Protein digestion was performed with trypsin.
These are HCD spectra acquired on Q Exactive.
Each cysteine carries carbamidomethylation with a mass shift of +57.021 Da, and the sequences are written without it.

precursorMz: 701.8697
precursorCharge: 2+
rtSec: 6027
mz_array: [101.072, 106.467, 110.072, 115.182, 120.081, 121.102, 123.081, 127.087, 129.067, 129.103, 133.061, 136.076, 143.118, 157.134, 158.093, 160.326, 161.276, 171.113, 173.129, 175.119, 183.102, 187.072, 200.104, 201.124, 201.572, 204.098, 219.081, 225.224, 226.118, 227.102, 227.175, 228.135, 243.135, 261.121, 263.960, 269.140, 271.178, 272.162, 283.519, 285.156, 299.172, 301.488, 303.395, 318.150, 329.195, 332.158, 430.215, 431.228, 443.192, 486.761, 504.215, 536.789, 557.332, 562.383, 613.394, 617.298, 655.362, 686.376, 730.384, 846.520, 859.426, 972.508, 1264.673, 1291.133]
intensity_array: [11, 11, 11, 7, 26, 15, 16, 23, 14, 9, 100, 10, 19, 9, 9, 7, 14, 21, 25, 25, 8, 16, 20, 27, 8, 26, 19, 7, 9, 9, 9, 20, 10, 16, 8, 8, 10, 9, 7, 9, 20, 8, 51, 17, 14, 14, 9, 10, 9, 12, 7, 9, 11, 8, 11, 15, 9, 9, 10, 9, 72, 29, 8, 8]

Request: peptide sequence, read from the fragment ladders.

The neutral mass calculated from the precursor m/z 701.8697 and charge 2+ is 1401.725 Da.

Start at 19.018 (water plus a proton) and follow the y series from the C-terminus:
y1 133.061: +114.043 = N
y2 204.098: +71.037 = A
y3 261.121: +57.023 = G
y4 332.158: +71.037 = A
y5 431.228: +99.070 = V
Step from the final y ion to the whole peptide (MH+): 971.50 = an unassigned stretch

Take a proton (1.007) as the start and read the b series from the N-terminus:
b2 219.081: +218.074 = a mass that would fit A + M(+15.99), or M + S
b3 318.150: +99.069 = V
b ion 504.215: +186.065 = a mass that would fit W, or A + D, or E + G
b ion 617.298: +113.083 = L/I
b ion 730.384: +113.086 = L/I
b ion 859.426: +129.042 = E
b ion 972.508: +113.082 = L/I

From these steps alone: [218.074 Da]V[186.065 Da]LLELVAGAN. L stands for leucine or isoleucine, which have the same mass.

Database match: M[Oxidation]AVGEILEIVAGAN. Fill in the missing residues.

M[Oxidation]A weighs 218.073, for the gap of 218.074.
GE weighs 186.064, for the gap of 186.065.
Total: 1401.717 Da calculated, 1401.725 Da from the precursor.

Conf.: near certain, 99%
Labelled peaks: y1 (133.061) | b8 (859.426) | b9 (972.508) | y2 (204.098) | internal-VAGA (299.172) | internal-AVG (228.135) | internal-AGA (200.104) | b2 (219.081) | b3 (318.150) | y2-NH3 (187.072) | y3 (261.121) | b6 (617.298) | y4 (332.158) | b7 (730.384) | y5 (431.228) | b5 (504.215)